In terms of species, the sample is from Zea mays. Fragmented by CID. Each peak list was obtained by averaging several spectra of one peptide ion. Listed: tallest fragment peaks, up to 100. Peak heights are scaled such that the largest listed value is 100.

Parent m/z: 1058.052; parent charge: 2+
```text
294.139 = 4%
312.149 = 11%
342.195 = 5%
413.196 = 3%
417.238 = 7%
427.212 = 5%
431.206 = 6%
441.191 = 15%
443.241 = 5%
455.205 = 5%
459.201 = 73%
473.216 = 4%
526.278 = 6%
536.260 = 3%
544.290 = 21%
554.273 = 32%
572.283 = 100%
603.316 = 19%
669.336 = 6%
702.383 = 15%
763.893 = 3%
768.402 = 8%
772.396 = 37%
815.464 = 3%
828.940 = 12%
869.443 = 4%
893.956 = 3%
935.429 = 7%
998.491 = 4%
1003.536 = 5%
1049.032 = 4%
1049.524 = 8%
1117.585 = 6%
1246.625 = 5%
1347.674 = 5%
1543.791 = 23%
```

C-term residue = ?
Arginine, i.e. R.

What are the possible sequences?
1) ETVEIPVTENSTIVWELR: 0.99

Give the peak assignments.
572.283 (b5), 459.201 (b4), 772.396 (y13++), 554.273 (b5-H2O), 1543.791 (y13), 544.290 (a5), 603.316 (y4), 702.383 (y5), 441.191 (b4-H2O), 828.940 (y14++), 312.149 (b3-H2O), 1049.524 (prec-NH3++), 768.402 (b7), 417.238 (y3), 431.206 (a4), 669.336 (b6), 1117.585 (y9), 1246.625 (y10), 427.212 (int(PVTE)), 1003.536 (y8), 1347.674 (y11), 443.241 (int(TVEI)), 342.195 (int(VEI)), 869.443 (b8), 1049.032 (prec-H2O++), 998.491 (b9), 815.464 (y6), 763.893 (y13-NH3++)

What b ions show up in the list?
b4, b5, b6, b7, b8 and b9.

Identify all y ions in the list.
y3, y4, y5, y6, y8, y9, y10, y11, y13 and y14.

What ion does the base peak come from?
What appears at m/z 572.283 is b5, namely the first 5 residues (ETVEI), charge 1+.

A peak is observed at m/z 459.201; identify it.
Assignment for m/z 459.201: b4, i.e. the first 4 residues (ETVE), charge 1+.